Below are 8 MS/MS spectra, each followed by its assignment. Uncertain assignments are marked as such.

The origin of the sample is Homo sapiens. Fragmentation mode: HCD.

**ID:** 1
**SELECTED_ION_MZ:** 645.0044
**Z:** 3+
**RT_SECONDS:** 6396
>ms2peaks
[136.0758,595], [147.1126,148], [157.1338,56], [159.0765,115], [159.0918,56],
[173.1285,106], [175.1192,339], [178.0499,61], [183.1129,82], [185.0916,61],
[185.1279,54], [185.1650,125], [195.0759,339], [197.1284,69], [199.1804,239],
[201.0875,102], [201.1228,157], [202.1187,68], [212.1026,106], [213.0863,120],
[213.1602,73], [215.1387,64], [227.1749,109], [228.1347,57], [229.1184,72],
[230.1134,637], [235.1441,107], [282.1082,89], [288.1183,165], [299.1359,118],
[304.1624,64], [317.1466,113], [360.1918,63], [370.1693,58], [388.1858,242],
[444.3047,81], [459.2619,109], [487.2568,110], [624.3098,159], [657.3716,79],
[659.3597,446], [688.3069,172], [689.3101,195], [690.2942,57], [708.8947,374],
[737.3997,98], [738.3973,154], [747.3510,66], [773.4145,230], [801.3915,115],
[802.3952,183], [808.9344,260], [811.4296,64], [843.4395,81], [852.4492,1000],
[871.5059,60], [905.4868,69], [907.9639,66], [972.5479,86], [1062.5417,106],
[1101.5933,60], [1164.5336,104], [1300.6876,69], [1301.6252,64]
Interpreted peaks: 175.1192: y1 +R, 444.3047: y3 +LR, 659.3597: y12²⁺, 708.8947: y13²⁺ +V, 773.4145: y14²⁺ +E, 808.9344: y15²⁺ +A, 852.4492: y16²⁺ +S, 230.1134: b2 +TQ, 317.1466: b3 +S, 388.1858: b4 +A, 657.3716: y5-NH3, 871.5059: y7-NH3, 972.5479: y8-NH3, 1101.5933: y9-NH3, 1300.6876: y12-NH3, 843.4395: y16-H2O²⁺, 907.9639: y17-NH3²⁺, 212.1026: b2-H2O, 213.0863: b2-NH3, 299.1359: b3-H2O, 370.1693: b4-H2O, 202.1187: a2, 159.0765: internal SA, 197.1284: internal TL-H2O, 201.0875: internal AE, 201.1228: internal EV-CO, 215.1387: internal TL, 228.1347: internal VGA, 229.1184: internal EV, 288.1183: internal SAE
Peptide: TQSAEVGAAETTLTELRR (confidence 90%)

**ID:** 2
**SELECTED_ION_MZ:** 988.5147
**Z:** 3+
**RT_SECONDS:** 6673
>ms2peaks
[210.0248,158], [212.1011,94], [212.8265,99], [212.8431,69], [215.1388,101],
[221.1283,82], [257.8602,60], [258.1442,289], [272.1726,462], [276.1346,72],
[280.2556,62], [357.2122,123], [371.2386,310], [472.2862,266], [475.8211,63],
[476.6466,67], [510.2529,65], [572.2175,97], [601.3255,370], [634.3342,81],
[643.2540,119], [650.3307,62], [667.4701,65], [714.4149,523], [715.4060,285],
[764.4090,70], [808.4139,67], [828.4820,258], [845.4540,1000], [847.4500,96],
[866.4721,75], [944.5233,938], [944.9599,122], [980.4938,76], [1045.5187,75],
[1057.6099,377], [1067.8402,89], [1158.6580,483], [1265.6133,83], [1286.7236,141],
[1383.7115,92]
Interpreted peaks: 272.1726: y2 +PR, 371.2386: y3 +V, 472.2862: y4 +T, 601.3255: y5 +E, 714.4149: y6 +L, 845.4540: y7 +M, 944.5233: y8 +V, 1057.6099: y9 +L, 1158.6580: y10 +T, 1286.7236: y11 +Q, 258.1442: b3 +TGV, 357.2122: b4 +V, 715.4060: b8, 828.4820: b9 +I, 215.1388: internal TL, 276.1346: internal FQ
Peptide: TGVVSTGLIQNGDWTFQTLVMLETVPR selected as M+1 (confidence 75%); else TGVVSTGLIQN(+0.98)GDWTFQTLVMLETVPR (confidence 15%)

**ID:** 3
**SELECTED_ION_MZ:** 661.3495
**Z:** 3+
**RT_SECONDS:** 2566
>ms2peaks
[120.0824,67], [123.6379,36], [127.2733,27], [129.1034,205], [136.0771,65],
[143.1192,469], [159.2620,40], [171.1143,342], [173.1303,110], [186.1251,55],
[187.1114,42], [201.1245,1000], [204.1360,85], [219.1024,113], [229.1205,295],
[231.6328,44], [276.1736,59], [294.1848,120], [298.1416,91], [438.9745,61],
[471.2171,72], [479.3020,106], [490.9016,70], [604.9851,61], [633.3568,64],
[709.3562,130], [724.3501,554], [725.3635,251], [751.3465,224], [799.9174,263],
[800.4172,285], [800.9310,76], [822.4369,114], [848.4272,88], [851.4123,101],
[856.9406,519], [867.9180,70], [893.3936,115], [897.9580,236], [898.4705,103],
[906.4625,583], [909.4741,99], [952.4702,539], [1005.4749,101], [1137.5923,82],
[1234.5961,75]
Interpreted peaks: 204.1360: y2 +GK, 479.3020: y4 +FK, 709.3562: y6 +DD, 822.4369: y7 +L, 909.4741: y8 +S, 1137.5923: y10 +DL, 633.3568: y11²⁺ +K, 799.9174: y14²⁺ +GEF, 856.9406: y15²⁺ +N, 906.4625: y16²⁺ +V, 171.1143: b2 +AV, 129.1034: y1-H2O, 186.1251: y2-H2O, 187.1114: y2-NH3, 848.4272: y15-NH3²⁺, 897.9580: y16-NH3²⁺, 143.1192: a2, 120.0824: F immonium, 800.4172: y14²⁺ 13C
Peptide: AVVNGEFKDLSLDDFKGK (confidence 99%)

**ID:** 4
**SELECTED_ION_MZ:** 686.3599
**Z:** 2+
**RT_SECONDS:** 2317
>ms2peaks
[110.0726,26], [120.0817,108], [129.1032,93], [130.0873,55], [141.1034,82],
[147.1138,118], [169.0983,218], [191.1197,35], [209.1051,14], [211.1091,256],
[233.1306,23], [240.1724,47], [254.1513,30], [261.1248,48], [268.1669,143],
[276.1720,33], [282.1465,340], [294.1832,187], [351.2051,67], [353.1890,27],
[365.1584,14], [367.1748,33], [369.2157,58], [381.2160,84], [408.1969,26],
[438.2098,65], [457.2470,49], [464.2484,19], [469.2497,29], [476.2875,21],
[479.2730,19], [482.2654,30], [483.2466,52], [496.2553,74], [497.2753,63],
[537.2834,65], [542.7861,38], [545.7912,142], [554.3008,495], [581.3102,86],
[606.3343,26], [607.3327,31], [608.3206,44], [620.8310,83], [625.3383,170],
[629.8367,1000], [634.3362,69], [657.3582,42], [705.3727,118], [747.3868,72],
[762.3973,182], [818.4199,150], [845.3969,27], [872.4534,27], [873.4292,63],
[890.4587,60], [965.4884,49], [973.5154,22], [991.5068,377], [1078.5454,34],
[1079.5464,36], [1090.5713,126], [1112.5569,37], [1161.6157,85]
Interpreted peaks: 147.1138: y1 +K, 294.1832: y2 +F, 457.2470: y3 +Y, 554.3008: y4 +P, 625.3383: y5 +A, 762.3973: y6 +H, 890.4587: y7 +Q, 991.5068: y8 +T, 496.2553: y8²⁺, 1090.5713: y9 +V, 545.7912: y9²⁺, 1161.6157: y10 +A, 581.3102: y10²⁺, 629.8367: y11²⁺ +P, 211.1091: b2 +(+42.01)-AP, 282.1465: b3 +A, 381.2160: b4 +V, 482.2654: b5 +T, 747.3868: b7 +QH, 818.4199: b8 +A, 1078.5454: b10 +PY, 129.1032: y1-H2O, 130.0873: y1-NH3, 276.1720: y2-H2O, 873.4292: y7-NH3, 537.2834: y9-NH3²⁺, 620.8310: y11-H2O²⁺, 464.2484: b5-H2O, 254.1513: a3, 141.1034: internal PA-CO, 169.0983: internal PA, 209.1051: internal HA, 233.1306: internal PY-CO, 261.1248: internal PY, 268.1669: internal PAV, 367.1748: internal TQH, 369.2157: internal PAVT, 408.1969: internal PYF, 438.2098: internal TQHA, 497.2753: internal PAVTQ, 634.3362: internal PAVTQH, 110.0726: H immonium, 120.0817: F immonium, 1079.5464: b10 13C
Peptide: (+42.01)-APAVTQHAPYFK (confidence 99%)

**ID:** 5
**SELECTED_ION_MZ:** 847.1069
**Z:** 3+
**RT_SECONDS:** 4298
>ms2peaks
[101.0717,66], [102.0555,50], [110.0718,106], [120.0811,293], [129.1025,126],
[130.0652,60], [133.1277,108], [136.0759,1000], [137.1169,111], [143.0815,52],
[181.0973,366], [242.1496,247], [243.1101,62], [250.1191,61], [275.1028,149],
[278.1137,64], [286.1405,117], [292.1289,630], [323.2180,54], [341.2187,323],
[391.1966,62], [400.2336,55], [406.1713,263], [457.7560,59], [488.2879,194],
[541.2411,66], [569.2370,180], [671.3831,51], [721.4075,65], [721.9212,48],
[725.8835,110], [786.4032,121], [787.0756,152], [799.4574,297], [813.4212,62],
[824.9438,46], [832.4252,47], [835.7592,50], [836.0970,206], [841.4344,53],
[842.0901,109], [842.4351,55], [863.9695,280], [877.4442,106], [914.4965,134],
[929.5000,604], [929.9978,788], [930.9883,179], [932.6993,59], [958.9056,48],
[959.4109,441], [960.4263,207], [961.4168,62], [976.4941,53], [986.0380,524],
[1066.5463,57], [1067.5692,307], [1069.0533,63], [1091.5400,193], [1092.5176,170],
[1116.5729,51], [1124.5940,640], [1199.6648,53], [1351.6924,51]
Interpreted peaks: 721.4075: y13²⁺, 799.4574: y15²⁺ +GV, 863.9695: y16²⁺ +E, 929.5000: y17²⁺ +M, 986.0380: y18²⁺ +I, 1067.5692: y19²⁺ +Y, 1124.5940: y20²⁺ +N, 292.1289: b2 +YQ, 406.1713: b3 +N, 569.2370: b4 +Y, 275.1028: b2-NH3, 1069.0533: b19-NH3²⁺, 541.2411: a4, 841.4344: p-NH3³⁺, 242.1496: internal LQ, 243.1101: internal QN, 250.1191: internal NY-CO, 278.1137: internal NY, 286.1405: internal EGV, 391.1966: internal NYI, 101.0717: Q immonium, 102.0555: E immonium, 136.0759: Y immonium, 929.9978: y17²⁺ 13C
Peptide: YQNYIMEGVKATIKDASLQPRN (confidence 90%)

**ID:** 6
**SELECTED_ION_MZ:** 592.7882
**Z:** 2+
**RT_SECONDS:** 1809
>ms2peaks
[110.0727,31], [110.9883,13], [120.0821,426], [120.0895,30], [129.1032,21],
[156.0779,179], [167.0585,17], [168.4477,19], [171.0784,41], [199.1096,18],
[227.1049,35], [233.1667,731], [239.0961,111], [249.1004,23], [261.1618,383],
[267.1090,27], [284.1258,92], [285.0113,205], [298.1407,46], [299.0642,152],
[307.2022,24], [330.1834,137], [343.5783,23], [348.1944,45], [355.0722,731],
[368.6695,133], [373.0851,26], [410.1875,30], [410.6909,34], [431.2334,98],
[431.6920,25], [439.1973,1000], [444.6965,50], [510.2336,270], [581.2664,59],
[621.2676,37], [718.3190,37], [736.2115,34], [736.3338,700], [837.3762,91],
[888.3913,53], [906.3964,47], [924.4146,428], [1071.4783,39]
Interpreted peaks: 156.0779: y1 +H, 439.1973: y4 +PGE, 510.2336: y5 +A, 736.3338: y7 +PE, 368.6695: y7²⁺, 837.3762: y8 +T, 924.4146: y9 +S, 1071.4783: y10 +F, 261.1618: b2 +IF, 348.1944: b3 +S, 267.1090: y2-H2O, 621.2676: y6-H2O, 718.3190: y7-H2O, 410.1875: y8-H2O²⁺, 906.3964: y9-H2O, 330.1834: b3-H2O, 431.2334: b4-H2O, 233.1667: a2, 199.1096: internal TP, 227.1049: internal PE, 284.1258: internal PGE, 298.1407: internal PEA, 110.0727: H immonium, 120.0821: F immonium
Peptide: IFSTPEAPGEH (confidence 99%)

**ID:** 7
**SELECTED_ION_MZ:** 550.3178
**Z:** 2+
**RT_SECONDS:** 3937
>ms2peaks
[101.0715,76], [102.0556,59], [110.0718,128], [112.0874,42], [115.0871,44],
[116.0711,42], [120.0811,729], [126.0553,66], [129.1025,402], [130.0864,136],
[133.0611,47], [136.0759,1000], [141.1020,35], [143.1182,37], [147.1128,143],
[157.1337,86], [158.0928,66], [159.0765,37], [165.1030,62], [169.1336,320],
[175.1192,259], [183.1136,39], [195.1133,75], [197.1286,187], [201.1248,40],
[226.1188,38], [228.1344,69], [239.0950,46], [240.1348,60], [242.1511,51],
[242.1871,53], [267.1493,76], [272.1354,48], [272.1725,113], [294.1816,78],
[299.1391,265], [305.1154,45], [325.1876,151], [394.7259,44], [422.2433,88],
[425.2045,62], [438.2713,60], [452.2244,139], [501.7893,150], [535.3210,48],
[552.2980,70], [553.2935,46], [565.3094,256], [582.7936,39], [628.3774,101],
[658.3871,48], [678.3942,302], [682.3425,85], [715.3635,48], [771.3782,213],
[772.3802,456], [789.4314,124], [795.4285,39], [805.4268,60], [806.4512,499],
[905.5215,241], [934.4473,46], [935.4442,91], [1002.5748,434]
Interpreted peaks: 175.1192: y1 +R, 452.2244: y3 +YN, 565.3094: y4 +L, 678.3942: y5 +I, 806.4512: y6 +Q, 905.5215: y7 +V, 1002.5748: y8 +P, 501.7893: y8²⁺, 195.1133: b2 +PP, 294.1816: b3 +V, 422.2433: b4 +Q, 535.3210: b5 +I, 158.0928: y1-NH3, 272.1354: y2-NH3, 789.4314: y6-NH3, 169.1336: internal PV-CO, 197.1286: internal PV, 228.1344: internal VQ, 242.1511: internal QI, 325.1876: internal PVQ, 438.2713: internal PVQI, 101.0715: Q immonium, 112.0874: R-NH3 immonium, 136.0759: Y immonium
Peptide: PPVQILYNR (confidence 99%)

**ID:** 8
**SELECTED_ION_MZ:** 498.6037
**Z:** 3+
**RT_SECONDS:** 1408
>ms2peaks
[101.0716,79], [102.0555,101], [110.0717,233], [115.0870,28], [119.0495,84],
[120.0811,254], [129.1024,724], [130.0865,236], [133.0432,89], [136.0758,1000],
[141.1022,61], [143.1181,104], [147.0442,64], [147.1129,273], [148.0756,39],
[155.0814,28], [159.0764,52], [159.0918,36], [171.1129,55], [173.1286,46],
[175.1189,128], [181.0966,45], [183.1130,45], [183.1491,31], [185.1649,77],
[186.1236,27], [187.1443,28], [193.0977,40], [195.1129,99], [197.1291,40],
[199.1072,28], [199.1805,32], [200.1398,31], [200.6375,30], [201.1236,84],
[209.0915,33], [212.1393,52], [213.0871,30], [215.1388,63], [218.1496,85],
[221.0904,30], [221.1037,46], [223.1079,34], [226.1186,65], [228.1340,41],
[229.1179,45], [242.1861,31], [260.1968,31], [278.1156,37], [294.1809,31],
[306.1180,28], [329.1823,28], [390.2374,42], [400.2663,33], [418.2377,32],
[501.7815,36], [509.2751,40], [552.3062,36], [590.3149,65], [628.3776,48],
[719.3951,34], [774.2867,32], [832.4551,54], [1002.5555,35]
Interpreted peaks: 147.1129: y1 +K, 218.1496: y2 +A, 390.2374: y4 +TA, 590.3149: y6 +AE, 832.4551: y8 +NK, 1002.5555: y10 +GL, 501.7815: y10²⁺, 552.3062: y11²⁺ +T, 221.0904: b2 +YG, 278.1156: b3 +G, 129.1024: y1-H2O, 130.0865: y1-NH3, 200.1398: y2-H2O, 201.1236: y2-NH3, 193.0977: a2, 228.1340: internal GGL, 329.1823: internal KAE, 102.0555: E immonium, 136.0758: Y immonium
Peptide: YGGLTGLNKAETAAK (confidence 99%)